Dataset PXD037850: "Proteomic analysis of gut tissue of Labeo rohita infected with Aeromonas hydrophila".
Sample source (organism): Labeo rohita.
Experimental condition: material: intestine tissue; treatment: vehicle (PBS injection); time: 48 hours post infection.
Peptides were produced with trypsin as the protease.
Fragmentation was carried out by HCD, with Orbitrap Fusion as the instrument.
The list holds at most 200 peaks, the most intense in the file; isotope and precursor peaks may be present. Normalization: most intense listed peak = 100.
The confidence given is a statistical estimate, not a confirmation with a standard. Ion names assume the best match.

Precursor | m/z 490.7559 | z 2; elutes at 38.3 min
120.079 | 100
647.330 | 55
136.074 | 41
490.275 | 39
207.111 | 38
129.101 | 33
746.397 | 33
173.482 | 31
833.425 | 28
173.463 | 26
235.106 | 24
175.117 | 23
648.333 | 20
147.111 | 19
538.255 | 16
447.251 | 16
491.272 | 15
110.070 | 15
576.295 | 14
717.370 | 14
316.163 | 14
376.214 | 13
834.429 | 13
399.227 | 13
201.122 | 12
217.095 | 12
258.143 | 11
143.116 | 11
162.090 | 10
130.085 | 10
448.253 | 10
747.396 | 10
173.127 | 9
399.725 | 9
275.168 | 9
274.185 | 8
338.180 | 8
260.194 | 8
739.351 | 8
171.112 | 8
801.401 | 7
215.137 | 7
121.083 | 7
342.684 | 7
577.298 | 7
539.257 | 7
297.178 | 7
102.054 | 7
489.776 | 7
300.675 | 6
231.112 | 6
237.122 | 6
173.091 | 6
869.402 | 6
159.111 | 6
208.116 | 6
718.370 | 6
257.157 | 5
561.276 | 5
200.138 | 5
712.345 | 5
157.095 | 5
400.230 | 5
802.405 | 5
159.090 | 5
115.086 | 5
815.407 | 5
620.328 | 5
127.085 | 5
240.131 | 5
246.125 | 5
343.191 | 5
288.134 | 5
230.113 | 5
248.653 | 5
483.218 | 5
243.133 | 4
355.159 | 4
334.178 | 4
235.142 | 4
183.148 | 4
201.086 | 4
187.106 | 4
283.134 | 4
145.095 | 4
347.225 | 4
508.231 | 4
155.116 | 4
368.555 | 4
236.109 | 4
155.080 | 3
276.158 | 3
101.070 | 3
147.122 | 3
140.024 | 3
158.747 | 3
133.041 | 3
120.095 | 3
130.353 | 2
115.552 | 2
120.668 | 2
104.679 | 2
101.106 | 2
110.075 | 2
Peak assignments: 147.111 -> y1; 275.168 -> y2; 376.214 -> y3; 447.251 -> y4; 576.295 -> y5; 647.330 -> y6; 746.397 -> y7; 833.425 -> y8; 235.106 -> b2; 129.101 -> y1-H2O; 130.085 -> y1-NH3; 257.157 -> y2-H2O; 258.143 -> y2-NH3; 217.095 -> b2-H2O; 316.163 -> b3-H2O; 207.111 -> a2; 143.116 -> int VA-CO; 145.095 -> int AT-CO; 155.080 -> int AT-H2O; 159.111 -> int SV-CO; 171.112 -> int VA; 173.091 -> int AT; 187.106 -> int SV; 201.086 -> int AE; 230.113 -> int TQ; 101.070 -> immonium Q; 101.106 -> immonium K; 102.054 -> immonium E; 120.079 -> immonium F; 121.083 -> immonium F iso1; 208.116 -> a2 iso1; 236.109 -> b2 iso1; 448.253 -> y4 iso1; 577.298 -> y5 iso1; 648.333 -> y6 iso1; 747.396 -> y7 iso1; 834.429 -> y8 iso1
Suggested sequence: FSVAEATQK - very strong
Calculated monoisotopic mass: 979.4975 Da; Precursor error: -0.2 ppm; Observed mass: 979.497 Da